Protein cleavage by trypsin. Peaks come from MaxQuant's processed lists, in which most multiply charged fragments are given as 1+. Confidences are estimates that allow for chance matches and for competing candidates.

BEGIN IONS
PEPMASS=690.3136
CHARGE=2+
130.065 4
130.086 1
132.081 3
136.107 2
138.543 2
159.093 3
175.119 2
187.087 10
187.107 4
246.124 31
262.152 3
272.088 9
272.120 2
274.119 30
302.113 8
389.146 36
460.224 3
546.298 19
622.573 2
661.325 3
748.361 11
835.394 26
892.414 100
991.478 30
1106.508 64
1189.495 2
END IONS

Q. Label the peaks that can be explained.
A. {"175.119": "y1 +R", "262.152": "y2 +S", "546.298": "y5 +ANV", "661.325": "y6 +D", "748.361": "y7 +S", "835.394": "y8 +S", "892.414": "y9 +G", "991.478": "y10 +V", "1106.508": "y11 +D", "274.119": "b2 +SW", "389.146": "b3 +D", "246.124": "a2", "187.107": "VS internal", "302.113": "WD internal", "159.093": "imm(W)"}

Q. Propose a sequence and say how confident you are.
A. SWDVGSSDANVSR
Confidence in the match: very high, 99%